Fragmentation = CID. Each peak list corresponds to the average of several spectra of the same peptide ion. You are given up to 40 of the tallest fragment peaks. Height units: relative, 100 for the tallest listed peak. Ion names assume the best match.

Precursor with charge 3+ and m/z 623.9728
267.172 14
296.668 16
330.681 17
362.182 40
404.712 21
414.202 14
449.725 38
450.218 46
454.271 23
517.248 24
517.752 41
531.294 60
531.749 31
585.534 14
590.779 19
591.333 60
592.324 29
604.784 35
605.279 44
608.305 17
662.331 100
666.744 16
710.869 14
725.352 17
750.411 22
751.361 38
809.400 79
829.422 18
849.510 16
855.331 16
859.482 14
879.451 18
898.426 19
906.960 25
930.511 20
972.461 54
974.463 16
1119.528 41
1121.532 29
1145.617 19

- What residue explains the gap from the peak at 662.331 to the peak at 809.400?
  The gap comes to 147.069. The residue that fits is phenylalanine (F), residue mass 147.068.

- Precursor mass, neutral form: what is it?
  Neutral mass: 1868.897 Da; formula: (m/z − 1.00728) × 3.

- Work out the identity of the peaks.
  b7++ 449.725
b4 454.271
y4 531.294
b5 591.333
b9++ 604.784
b9++ iso1 605.279
y5 662.331
b6 751.361
y6 809.400
b7 898.426
y7 972.461
y8 1119.528

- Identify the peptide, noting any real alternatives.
  SRPLHC(cam)FYFMGLWR
Reliability: 99%
Alternative assignments: none found

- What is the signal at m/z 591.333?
  The ion b5 accounts for m/z 591.333: the first 5 residues (SRPLH), charge 1+.

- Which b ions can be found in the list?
  b4, b5, b6, b7 and b9.

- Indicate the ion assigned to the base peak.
  The peak at m/z 662.331 belongs to y5, i.e. the last 5 residues (MGLWR), charge 1+.

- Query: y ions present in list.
  y4, y5, y6, y7 and y8.